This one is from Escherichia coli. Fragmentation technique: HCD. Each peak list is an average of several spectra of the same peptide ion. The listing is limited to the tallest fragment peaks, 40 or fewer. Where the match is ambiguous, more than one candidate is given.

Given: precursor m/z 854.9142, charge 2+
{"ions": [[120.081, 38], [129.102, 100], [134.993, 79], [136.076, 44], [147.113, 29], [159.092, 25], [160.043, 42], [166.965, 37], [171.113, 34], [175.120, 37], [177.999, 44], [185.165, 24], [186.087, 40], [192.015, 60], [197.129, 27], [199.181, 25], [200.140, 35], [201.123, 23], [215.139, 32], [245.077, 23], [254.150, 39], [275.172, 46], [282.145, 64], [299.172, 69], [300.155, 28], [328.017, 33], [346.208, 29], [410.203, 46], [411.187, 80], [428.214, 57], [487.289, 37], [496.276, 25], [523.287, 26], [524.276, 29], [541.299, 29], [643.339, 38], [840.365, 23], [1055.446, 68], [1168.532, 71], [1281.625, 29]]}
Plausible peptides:
1. QGLEIISQCFDEAKQ [0.99]
Molecular formula: C73H117N19O26S | Theoretical neutral mass: 1707.8138 Da | Organism: Escherichia coli | Stretches of unproven order: Q1-G2, S7-Q8, C9-E12, K14-Q15
Identified fragments: 120.081 = imm(F), 171.113 = internal GL, 186.087 = b(2), 200.140 = internal AK, 201.123 = internal IS, 245.077 = internal DE, 275.172 = y(2), 282.145 = b(3)-NH3, 299.172 = b(3), 300.155 = internal GLE, 346.208 = y(3), 410.203 = b(4)-H2O, 411.187 = b(4)-NH3, 428.214 = b(4), 523.287 = b(5)-H2O, 524.276 = b(5)-NH3, 541.299 = b(5), 840.365 = y(7), 1055.446 = y(9), 1168.532 = y(10), 1281.625 = y(11)